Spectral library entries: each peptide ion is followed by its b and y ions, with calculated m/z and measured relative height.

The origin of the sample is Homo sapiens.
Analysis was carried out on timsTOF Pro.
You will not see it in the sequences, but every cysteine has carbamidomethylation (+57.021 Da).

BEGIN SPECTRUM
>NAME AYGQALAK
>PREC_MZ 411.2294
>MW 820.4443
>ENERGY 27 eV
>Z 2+
mass/charge | I(rel) | label
218.150 | 33 | y2
331.234 | 18 | y3
402.271 | 21 | y4
420.188 | 25 | b4
491.225 | 11 | b5
530.330 | 34 | y5
587.351 | 100 | y6
750.414 | 30 | y7
END SPECTRUM

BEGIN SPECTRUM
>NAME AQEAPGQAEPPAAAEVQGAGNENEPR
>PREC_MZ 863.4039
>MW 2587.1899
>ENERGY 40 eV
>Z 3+
mass/charge | I(rel) | label
329.146 | 59 | b3
400.183 | 45 | b4
401.214 | 38 | y3
408.186 | 84 | y7++
554.257 | 71 | b6
644.300 | 42 | y5
682.315 | 46 | b7
753.353 | 61 | b8
758.343 | 33 | y6
815.364 | 53 | y7
853.908 | 87 | y17++
882.395 | 52 | b9
886.401 | 77 | y8
918.430 | 52 | y18++
943.423 | 36 | y9
979.448 | 62 | b10
1046.488 | 45 | y21++
1071.481 | 100 | y10
1095.015 | 45 | y22++
1130.533 | 65 | y23++
1170.550 | 86 | y11
1289.612 | 58 | b14
1517.723 | 34 | b16
END SPECTRUM

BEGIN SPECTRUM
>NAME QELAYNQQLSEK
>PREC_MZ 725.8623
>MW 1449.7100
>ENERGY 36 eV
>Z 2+
mass/charge | I(rel) | label
363.187 | 84 | y3
371.193 | 100 | b3
442.230 | 68 | b4
476.271 | 35 | y4
604.330 | 32 | y5
732.389 | 65 | y6
846.432 | 7 | y7
975.453 | 51 | b8
1009.495 | 66 | y8
1080.532 | 58 | y9
1193.616 | 53 | y10
END SPECTRUM

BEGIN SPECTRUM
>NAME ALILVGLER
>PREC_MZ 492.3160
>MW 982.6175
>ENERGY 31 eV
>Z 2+
mass/charge | I(rel) | label
298.213 | 10 | b3
304.162 | 3 | y2
411.297 | 9 | b4
417.246 | 4 | y3
474.267 | 35 | y4
567.386 | 3 | b6
573.336 | 100 | y5
686.420 | 94 | y6
799.504 | 61 | y7
912.588 | 3 | y8
END SPECTRUM

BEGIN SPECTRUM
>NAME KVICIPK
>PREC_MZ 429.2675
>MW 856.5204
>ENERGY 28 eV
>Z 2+
mass/charge | I(rel) | label
244.166 | 100 | y2
341.255 | 26 | b3
357.250 | 33 | y3
501.285 | 36 | b4
517.280 | 44 | y4
614.369 | 54 | b5
630.364 | 62 | y5
711.422 | 27 | b6
729.433 | 64 | y6
END SPECTRUM

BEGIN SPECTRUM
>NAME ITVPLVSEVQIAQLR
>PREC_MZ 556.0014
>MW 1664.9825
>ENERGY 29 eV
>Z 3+
mass/charge | I(rel) | label
416.262 | 39 | y3
487.299 | 48 | y4
524.344 | 44 | b5
600.383 | 34 | y5
623.413 | 52 | b6
728.441 | 31 | y6
827.510 | 100 | y7
956.552 | 56 | y8
1043.584 | 54 | y9
1142.653 | 47 | y10
END SPECTRUM

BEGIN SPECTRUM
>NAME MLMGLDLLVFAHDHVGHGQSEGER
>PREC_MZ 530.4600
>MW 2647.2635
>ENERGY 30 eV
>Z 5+
mass/charge | I(rel) | label
450.202 | 100 | y8++
490.226 | 41 | y4
577.258 | 39 | y5
654.290 | 18 | y12++
661.305 | 49 | b6
722.819 | 60 | y13++
762.338 | 59 | y7
831.872 | 60 | y15++
937.948 | 59 | y17++
956.418 | 43 | y9
1055.486 | 60 | y10
END SPECTRUM

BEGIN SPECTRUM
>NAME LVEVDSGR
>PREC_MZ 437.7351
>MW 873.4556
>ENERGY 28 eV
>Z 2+
mass/charge | I(rel) | label
319.172 | 68 | y3
434.199 | 82 | y4
533.268 | 88 | y5
662.310 | 100 | y6
761.379 | 53 | y7
END SPECTRUM

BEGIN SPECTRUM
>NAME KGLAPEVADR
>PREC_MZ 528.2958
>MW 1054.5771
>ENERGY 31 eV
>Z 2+
mass/charge | I(rel) | label
370.245 | 22 | b4
589.294 | 23 | y5
686.347 | 100 | y6
757.384 | 48 | y7
870.468 | 43 | y8
881.473 | 38 | b9
927.489 | 45 | y9
END SPECTRUM

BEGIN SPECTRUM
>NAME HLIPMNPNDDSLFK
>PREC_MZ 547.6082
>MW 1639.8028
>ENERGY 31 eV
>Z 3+
mass/charge | I(rel) | label
251.150 | 50 | b2
364.234 | 100 | b3
407.265 | 50 | y3
592.328 | 25 | b5
609.324 | 32 | y5
706.370 | 21 | b6
724.351 | 71 | y6
838.394 | 50 | y7
935.447 | 52 | y8
1032.493 | 45 | b9
END SPECTRUM

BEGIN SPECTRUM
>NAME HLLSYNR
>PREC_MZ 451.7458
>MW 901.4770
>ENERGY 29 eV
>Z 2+
mass/charge | I(rel) | label
251.150 | 29 | b2
289.162 | 19 | y2
364.234 | 20 | b3
451.266 | 16 | b4
539.257 | 44 | y4
652.341 | 95 | y5
765.425 | 100 | y6
END SPECTRUM